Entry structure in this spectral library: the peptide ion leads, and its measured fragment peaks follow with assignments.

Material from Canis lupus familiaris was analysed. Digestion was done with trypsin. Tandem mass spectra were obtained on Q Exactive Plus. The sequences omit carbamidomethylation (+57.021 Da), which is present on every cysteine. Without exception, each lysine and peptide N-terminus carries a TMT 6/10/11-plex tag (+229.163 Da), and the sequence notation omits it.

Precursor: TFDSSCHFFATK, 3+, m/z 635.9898
102.0553 2
110.0716 100 <immonium H>
120.0810 15 <immonium F>
133.0431 8 <immonium C(cam)>
136.0759 4
141.1020 2
173.1493 2
175.1188 3
176.1598 2
188.1592 2
199.1443 3
230.1702 32 <cleaved tag>
239.1139 3
257.1400 2 <HF-CO internal>
273.2129 2
285.1346 2 <HF internal>
301.2084 3
308.1746 2
331.2217 2 <b(1)+>
343.2539 2
364.1972 3
372.2443 2
376.2756 25 <y(1)+>
401.2070 8
406.2663 2
416.2503 2
424.7631 2
465.2428 2
471.3136 2
472.7674 2
477.3233 9 <y(2)+>
478.2934 2
487.2421 2
505.3181 4
514.7891 3
518.7393 6
523.7981 2
532.7369 6 <b(7)++>
548.3659 11 <y(3)+>
568.3798 2
592.2886 2
593.3138 7 <b(3)+>
594.3282 2
603.8599 20
606.2859 2
612.3926 2
652.3880 3
680.3401 3 <b(4)+>
695.4253 17 <y(4)+>
711.4586 5
739.3788 2 <a(5)+>
749.3692 3 <b(5)-H2O+>
767.3752 5 <b(5)+>
808.4777 4
836.3998 4
842.4971 7 <y(5)+>
894.5137 2
899.4130 7 <a(6)+>
909.5380 4
927.4064 13 <b(6)+>
929.4417 2
944.5263 4
945.5581 2
1049.6205 2
Match probability: 0.99

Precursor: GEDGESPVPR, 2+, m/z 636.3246
102.0554 7 <immonium E>
110.0715 27
112.0873 22 <immonium R-NH3>
115.0867 20
116.0708 8
140.0817 17
157.1085 9 <y(1)-H2O+>
158.0923 19 <y(1)-NH3+>
167.0929 9
169.1332 11
175.1189 45 <y(1)+>
185.0914 5 <SP internal>
188.1592 10
212.1391 13
230.1500 7
230.1701 69 <cleaved tag>
255.1448 100 <y(2)-NH3+>
259.1972 6 <a(1)+>
271.1498 5
272.1715 38 <y(2)+>
286.1506 5
287.1914 12 <b(1)+>
326.6889 9
340.6874 11
376.2722 12
388.2381 9 <a(2)+>
393.6782 6
401.1787 5
404.7194 9
416.2344 24 <b(2)+>
431.2360 9
459.2753 6
468.2957 14 <y(4)+>
486.2875 6
501.3244 5
529.3187 9
531.2610 62 <b(3)+>
555.3245 57 <y(5)+>
588.2805 12 <b(4)+>
621.3168 7
627.3179 11 <prec-H2O++>
630.6722 9
631.0070 11
631.3384 6
689.3281 18 <a(5)+>
717.3241 43 <b(5)+>
741.3870 74 <y(7)+>
776.3600 8 <a(6)+>
786.3456 25 <b(6)-H2O+>
804.3572 51 <b(6)+>
839.4000 9
856.4147 10 <y(8)+>
883.3954 6 <b(7)-H2O+>
901.4047 6 <b(7)+>
972.4828 17 <a(8)+>
985.4498 6 <y(9)+>
1000.4774 34 <b(8)+>
1042.4821 14
1096.4929 7
1097.5038 12
1099.4963 5
1113.5137 22
1114.5178 41
1115.5176 43
Match probability: 0.99

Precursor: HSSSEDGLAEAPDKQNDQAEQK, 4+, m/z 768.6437
102.0554 7 <immonium E>
157.0969 5
173.0924 4 <AE-CO internal>
193.0970 9
201.0868 18 <AE internal>
230.1702 39 <cleaved tag>
272.1245 7 <AEA internal>
272.1711 13
305.6613 6 <b(4)-H2O++>
351.6586 4
367.2280 12 <b(1)+>
376.2755 24 <y(1)+>
379.1878 9 <b(5)++>
393.1405 5
427.6960 6 <b(6)-H2O++>
436.7010 19 <b(6)++>
447.2046 5
454.2609 7 <b(2)+>
456.2061 13 <b(7)-H2O++>
464.2416 7
464.7041 4
465.2118 100 <b(7)++>
487.3042 6 <y(2)-NH3+>
498.7515 11
504.3342 22 <y(2)+>
507.7564 21
512.7485 4 <b(8)-H2O++>
521.7538 38 <b(8)++>
541.2927 8 <b(3)+>
557.2722 21 <b(9)++>
586.9841 7 <y(11)+++>
621.7952 10 <b(10)++>
628.3259 6 <b(4)+>
633.3769 17 <y(3)+>
704.4138 15 <y(4)+>
717.9456 4
747.3280 14
757.3685 6 <b(5)+>
773.9330 17 <y(9)++>
815.4517 6 <y(5)-NH3+>
831.4426 4 <y(10)++>
832.4689 11 <y(5)+>
870.9701 4 <y(11)-H2O++>
871.4658 9 <y(11)-NH3++>
872.3888 13 <b(6)+>
879.4752 7
879.9729 78 <y(11)++>
915.4917 20 <y(12)++>
927.4719 10 <PDKQND internal>
928.4614 5
929.4147 51 <b(7)+>
947.4963 4 <y(6)+>
971.0061 5 <y(13)-H2O++>
980.0129 18 <y(13)++>
1014.5057 9 <a(8)+>
1015.5288 19 <y(14)++>
1042.4998 18 <b(8)+>
1060.4877 4
1061.5258 5
1113.5356 8 <b(9)+>
1127.5634 4
1242.5864 6 <b(10)+>
1313.6265 4 <b(11)+>
1373.6147 10
Match probability: 0.99

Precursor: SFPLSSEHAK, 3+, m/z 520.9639
102.0553 15 <immonium E>
110.0716 100 <immonium H>
116.0166 4
120.0809 20 <immonium F>
133.0426 4
136.0757 14
139.0500 4
149.0448 10
159.0915 16
161.0378 4
167.0553 13
168.0556 4
175.1185 5
183.1488 5
188.1595 3
199.0715 7 <SE-H2O internal>
209.1031 6 <HA internal>
217.0818 5 <SE internal>
230.1701 47 <cleaved tag>
249.0983 4 <EH-H2O internal>
267.1084 4 <EH internal>
276.0469 4
281.1650 8
282.0539 17
282.6803 4
292.6893 28 <y(3)++>
299.0615 25
300.0626 28
301.0598 12
304.0414 4
317.2018 13 <b(1)+>
343.2546 5
344.9764 6
345.9766 6
355.6846 5
376.2754 45 <y(1)+>
430.2921 4
436.2756 7 <a(2)+>
442.2309 6
443.2809 7
447.3127 56 <y(2)+>
464.2706 49 <b(2)+>
470.7422 5
473.3284 8
480.3119 4
481.3192 4
484.2934 4
514.9604 4 <prec-H2O+++>
557.7915 3 <b(8)++>
580.3413 7
584.3712 16 <y(3)+>
646.4157 4 <a(4)+>
674.4091 11 <b(4)+>
685.4059 4
713.4188 4 <y(4)+>
743.4273 5 <b(5)-H2O+>
761.4406 7 <b(5)+>
800.4433 3 <y(5)+>
830.4625 5 <b(6)-H2O+>
848.4706 7 <b(6)+>
884.5538 4
887.4790 4 <y(6)+>
949.5211 5 <a(7)+>
977.5120 13 <b(7)+>
Match probability: 0.99

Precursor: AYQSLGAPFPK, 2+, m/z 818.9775
101.0715 11 <immonium Q>
110.0716 91
120.0809 31 <immonium F>
133.0429 11
136.0755 22 <immonium Y>
138.0550 9
155.0817 7
175.1187 23
176.1589 8
187.1437 26
188.1606 9
199.1077 12
212.1028 10
215.1386 12
227.1016 13
230.1700 100 <cleaved tag>
248.1802 9
273.2122 12 <a(1)+>
298.1751 19
301.2079 20 <b(1)+>
316.1900 8
343.2540 18
345.1968 7
346.7364 23
359.2144 6
374.2574 7
376.2764 21 <y(1)+>
388.2538 19
397.2599 15
435.7213 11
438.7796 10
452.7769 13
456.3382 27
461.7811 17
464.2699 11 <b(2)+>
473.3284 78 <y(2)+>
495.2598 11
498.2714 6
509.2567 15
555.4061 44
585.2990 9
592.3297 15 <b(3)+>
679.3619 15 <b(4)+>
698.2856 7
699.2966 8
700.3814 8
717.4509 25 <y(4)+>
750.3319 7
786.3805 8
791.4666 7
792.4422 9 <b(5)+>
809.4893 11
845.5135 7 <y(6)+>
847.3889 28
849.4668 18 <b(6)+>
870.4374 7
920.5032 20 <b(7)+>
1164.6229 8 <b(9)+>
1220.6200 13
1221.6331 17
1281.5104 13
1282.5161 17
1479.8115 6
1480.8234 9
Match probability: 0.99